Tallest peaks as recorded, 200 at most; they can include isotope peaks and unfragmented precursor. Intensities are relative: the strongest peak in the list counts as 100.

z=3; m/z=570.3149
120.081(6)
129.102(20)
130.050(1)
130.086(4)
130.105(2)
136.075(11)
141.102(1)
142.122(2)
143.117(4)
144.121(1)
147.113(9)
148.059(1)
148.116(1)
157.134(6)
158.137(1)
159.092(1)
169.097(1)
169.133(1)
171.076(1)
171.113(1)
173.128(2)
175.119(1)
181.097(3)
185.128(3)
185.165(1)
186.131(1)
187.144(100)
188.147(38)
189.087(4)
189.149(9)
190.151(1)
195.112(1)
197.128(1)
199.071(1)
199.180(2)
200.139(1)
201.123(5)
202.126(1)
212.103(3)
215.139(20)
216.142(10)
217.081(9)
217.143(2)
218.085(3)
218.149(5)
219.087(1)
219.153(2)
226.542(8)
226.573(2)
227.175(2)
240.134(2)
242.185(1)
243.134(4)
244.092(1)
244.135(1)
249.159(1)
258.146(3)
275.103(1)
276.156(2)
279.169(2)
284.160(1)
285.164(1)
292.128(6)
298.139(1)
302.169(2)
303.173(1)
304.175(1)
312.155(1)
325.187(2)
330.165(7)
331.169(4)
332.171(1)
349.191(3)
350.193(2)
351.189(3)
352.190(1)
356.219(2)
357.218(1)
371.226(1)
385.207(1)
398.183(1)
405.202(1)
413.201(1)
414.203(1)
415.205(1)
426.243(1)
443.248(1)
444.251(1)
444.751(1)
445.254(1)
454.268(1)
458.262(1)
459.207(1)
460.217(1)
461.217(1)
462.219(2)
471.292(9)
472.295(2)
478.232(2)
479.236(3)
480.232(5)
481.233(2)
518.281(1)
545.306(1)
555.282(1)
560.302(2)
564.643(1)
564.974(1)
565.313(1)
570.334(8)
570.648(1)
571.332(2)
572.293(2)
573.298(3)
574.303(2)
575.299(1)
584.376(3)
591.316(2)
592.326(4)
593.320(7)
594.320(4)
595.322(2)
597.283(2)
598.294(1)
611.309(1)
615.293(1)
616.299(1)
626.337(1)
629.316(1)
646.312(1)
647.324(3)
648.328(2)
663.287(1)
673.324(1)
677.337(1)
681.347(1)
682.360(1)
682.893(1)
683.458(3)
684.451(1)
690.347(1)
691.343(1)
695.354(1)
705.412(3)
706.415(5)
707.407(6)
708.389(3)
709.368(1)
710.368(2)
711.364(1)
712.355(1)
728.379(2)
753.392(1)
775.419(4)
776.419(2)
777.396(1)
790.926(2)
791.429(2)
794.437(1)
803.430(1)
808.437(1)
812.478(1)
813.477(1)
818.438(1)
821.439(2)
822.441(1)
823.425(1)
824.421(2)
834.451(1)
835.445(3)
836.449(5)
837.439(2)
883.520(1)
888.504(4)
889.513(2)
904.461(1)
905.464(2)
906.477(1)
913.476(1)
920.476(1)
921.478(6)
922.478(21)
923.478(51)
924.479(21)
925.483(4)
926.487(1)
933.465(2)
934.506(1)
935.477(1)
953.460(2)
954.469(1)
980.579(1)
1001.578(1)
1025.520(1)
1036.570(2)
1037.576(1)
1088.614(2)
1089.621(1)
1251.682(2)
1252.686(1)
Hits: {"KSEIYSILKEIEEK": 0.90}
Modifications: none
Molecular formula: C77H129N17O26
Monoisotopic mass: 1707.9295 Da
Explained intensity: 14%
Backbone bonds with an ion: 12 of 13
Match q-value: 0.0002
Source protein: Glycosyl transferase possibly involved in lipopolysaccharide synthesis (Ferpe_0102, H9U9S1)
Protein positions: 120-133
Neutral mass: 1707.923 Da
Residues the ladder does not order: S2-E3
Assignments:
129.102: y1-H2O
130.086: y1-NH3
130.105: y1-H2O iso1
136.075: immonium Y
147.113: y1
148.116: y1 iso1
258.146: y2-H2O
276.156: y2
405.202: y3
458.262: b4
518.281: y4
564.643: precursor-NH3+++
564.974: precursor-NH3+++ iso1
565.313: precursor-NH3+++ iso2
629.316: y5-H2O
647.324: y5
648.328: y5 iso1
682.893: y11++
690.347: b6-H2O
708.389: b12-H2O++
775.419: y6
776.419: y6 iso1
790.926: y13++
791.429: y13++ iso1
803.430: b7-H2O
821.439: b7
822.441: b7 iso1
888.504: y7
889.513: y7 iso1
1001.578: y8
1088.614: y9
1089.621: y9 iso1
1251.682: y10
1252.686: y10 iso1

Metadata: Taxonomy: Fervidobacterium pennivorans DSM 9078. Sample conditions: strain: DSM 9078; genome: CP003260. Digestion was done with trypsin. Tandem mass spectra were obtained on Orbitrap Exploris 480.